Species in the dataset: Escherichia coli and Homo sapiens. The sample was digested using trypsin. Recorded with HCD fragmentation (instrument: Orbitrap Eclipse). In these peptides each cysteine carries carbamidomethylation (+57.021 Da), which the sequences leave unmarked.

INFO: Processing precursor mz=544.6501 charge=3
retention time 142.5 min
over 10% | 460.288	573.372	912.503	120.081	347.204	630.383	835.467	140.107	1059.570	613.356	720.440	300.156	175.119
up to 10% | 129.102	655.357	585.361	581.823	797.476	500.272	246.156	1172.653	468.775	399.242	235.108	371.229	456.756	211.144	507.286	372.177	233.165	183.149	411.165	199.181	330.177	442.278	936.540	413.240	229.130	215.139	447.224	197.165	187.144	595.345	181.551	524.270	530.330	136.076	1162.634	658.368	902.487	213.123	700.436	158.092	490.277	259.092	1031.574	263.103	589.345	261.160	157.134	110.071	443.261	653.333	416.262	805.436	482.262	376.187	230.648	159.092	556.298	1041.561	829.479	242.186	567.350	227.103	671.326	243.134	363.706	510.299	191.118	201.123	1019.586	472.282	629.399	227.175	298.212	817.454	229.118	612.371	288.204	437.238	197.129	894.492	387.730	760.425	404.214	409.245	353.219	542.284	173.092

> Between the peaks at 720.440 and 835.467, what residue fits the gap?
The match is aspartate (D): gap 115.027, residue mass 115.027.

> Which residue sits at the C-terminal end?
R = arginine.

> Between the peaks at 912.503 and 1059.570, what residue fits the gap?
Between the peaks lies a gap of 147.067, matching phenylalanine (F), for which the residue mass is 147.068.

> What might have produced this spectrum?
1. KIEEIK[Propionyl]DFLLTAR: good

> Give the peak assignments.
imm. F at 120.081, y1-NH3 at 158.092, internal-TA at 173.092, y1 at 175.119, internal-LT-CO at 187.144, internal-LT-H2O at 197.129, internal-LL-CO at 199.181, internal-LT at 215.139, internal-LL at 227.175, y2-NH3 at 229.130, y4^2 at 230.648, internal-FL-CO at 233.165, internal-DF-CO at 235.108, b2 at 242.186, internal-IE at 243.134, y2 at 246.156, internal-EE at 259.092, internal-FL at 261.160, internal-DF at 263.103, internal-IK[Propionyl] at 298.212, internal-K[Propionyl]D at 300.156, y3-NH3 at 330.177, y3 at 347.204, b3-H2O at 353.219, b3 at 371.229, internal-IEE at 372.177, internal-DFL at 376.187, b6^2 at 399.242, internal-IK[Propionyl]D at 413.240, y4-H2O at 442.278, y4-NH3 at 443.261, internal-K[Propionyl]DF at 447.224, b7^2 at 456.756, y4 at 460.288, b4-H2O at 482.262, b4 at 500.272, y8^2 at 510.299, internal-EIK[Propionyl]D at 542.284, internal-EEIK[Propionyl] at 556.298, y5 at 573.372, a5 at 585.361, b5-H2O at 595.345, b5 at 613.356, y6 at 720.440, b6 at 797.476, y7-H2O at 817.454, y7 at 835.467, b7-H2O at 894.492, b7 at 912.503, y8 at 1019.586, a8 at 1031.574, b8-H2O at 1041.561, b8 at 1059.570, b9 at 1172.653

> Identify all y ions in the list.
y1, y2, y3, y4, y5, y6, y7 and y8.